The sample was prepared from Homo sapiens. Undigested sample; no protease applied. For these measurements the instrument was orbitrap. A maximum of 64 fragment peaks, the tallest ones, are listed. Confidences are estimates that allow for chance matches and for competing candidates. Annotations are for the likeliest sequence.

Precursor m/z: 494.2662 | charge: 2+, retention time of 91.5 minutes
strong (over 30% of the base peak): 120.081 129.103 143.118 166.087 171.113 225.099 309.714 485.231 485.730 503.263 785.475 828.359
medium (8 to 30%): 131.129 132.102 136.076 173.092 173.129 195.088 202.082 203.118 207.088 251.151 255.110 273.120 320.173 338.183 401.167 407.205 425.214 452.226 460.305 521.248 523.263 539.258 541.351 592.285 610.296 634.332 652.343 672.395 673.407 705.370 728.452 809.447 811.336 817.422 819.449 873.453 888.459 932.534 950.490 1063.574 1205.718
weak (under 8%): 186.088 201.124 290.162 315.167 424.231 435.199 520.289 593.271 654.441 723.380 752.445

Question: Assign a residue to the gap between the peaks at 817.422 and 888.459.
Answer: The peaks are 71.037 apart, matching alanine (A) with residue mass 71.037.

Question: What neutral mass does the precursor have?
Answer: 986.518 Da [(m/z − 1.00728) × 2].

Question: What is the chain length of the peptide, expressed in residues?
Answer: Its length is 9 residues.

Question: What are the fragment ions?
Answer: 120.081: Imm-F; 143.118: a2; 166.087: y1; 171.113: b2; 255.110: int(ANS-18); 273.120: int(ANS); 315.167: int(NSI); 320.173: int(SIH-18); 338.183: int(SIH); 425.214: int(SIHS); 452.226: int(NSIH); 503.263: y4; 817.422: y7; 888.459: y8

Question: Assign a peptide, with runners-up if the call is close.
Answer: VANSIHSLF
Match confidence: near certain
Alternatives: none found

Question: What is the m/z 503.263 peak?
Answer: At m/z 503.263 the ion is y4, which denotes the last 4 residues (HSLF), charge 1+.